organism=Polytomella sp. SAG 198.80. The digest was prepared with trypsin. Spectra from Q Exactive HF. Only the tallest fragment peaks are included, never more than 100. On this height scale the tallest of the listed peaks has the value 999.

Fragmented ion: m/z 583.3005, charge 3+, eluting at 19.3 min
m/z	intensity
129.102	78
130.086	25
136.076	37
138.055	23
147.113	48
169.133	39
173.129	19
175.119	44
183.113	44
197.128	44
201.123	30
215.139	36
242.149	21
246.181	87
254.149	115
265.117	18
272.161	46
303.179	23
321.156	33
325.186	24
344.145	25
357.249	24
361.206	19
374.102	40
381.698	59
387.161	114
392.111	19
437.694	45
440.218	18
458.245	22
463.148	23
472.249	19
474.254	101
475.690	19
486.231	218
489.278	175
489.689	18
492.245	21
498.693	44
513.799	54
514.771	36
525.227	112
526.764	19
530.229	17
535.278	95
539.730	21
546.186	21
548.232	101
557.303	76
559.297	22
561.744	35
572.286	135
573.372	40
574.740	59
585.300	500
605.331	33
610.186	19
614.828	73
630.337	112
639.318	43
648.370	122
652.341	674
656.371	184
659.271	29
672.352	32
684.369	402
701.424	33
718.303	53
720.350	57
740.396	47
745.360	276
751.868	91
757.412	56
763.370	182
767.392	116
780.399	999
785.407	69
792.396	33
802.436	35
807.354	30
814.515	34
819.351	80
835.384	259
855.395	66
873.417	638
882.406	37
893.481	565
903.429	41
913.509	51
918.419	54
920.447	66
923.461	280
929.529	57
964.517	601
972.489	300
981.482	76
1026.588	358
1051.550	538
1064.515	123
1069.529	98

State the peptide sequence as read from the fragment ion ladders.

The precursor at m/z 583.3005 with charge 3+ has a neutral mass of 1746.880 Da.

y ions read from the C-terminal end; the starting point is water plus a proton (19.018):
y1 147.113: +128.095 = K
y2 246.181: +99.068 = V
y3 361.206: +115.025 = D
y4 492.245: +131.039 = M
y5 605.331: +113.086 = L/I
y6 720.350: +115.019 = D
y7 835.384: +115.034 = D
y9 1064.515: +229.131 = possibly K + T
Gap from the last y ion to MH+: 683.37 = a gap of unknown composition

b ladder as read from the N-terminus, with a proton (1.007) as the base:
b? 387.161: +386.154 = a gap of unknown composition
b? 486.231: +99.070 = V
b? 585.300: +99.069 = V
b? 684.369: +99.069 = V
b? 785.407: +101.038 = T
b? 913.509: +128.102 = K

What the steps support is <386.154>VVVTKDDLMDVK; they leave the rest open. Read L as L or I.

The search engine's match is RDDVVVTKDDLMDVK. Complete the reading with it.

Gap 386.154 -> RDD (386.155)
Peptide mass: 1746.882 Da (calculated).

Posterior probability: 99%
Fragment ions:
ion	m/z
y1-H2O	129.102
y1-NH3	130.086
y1	147.113
y2	246.181
DDL internal	344.145
y3	361.206
b3	387.161
b4	486.231
y4	492.245
b9^2	514.771
a5	557.303
b10^2	572.286
b5	585.300
y5	605.331
a6	656.371
b6	684.369
y6	720.350
b13^2	751.868
b7-H2O	767.392
b7	785.407
b14-H2O^2	792.396
y7	835.384
b8	913.509
y9	1064.515
Probable co-eluting peptide: LSALQYSVQR, 2+, precursor 582.82. Ions: y1 175.119, b2 201.123, b3 272.161, y2 303.179, y4 489.278, y5 652.341, y6 780.399, y7 893.481, y8 964.517, y9 1051.550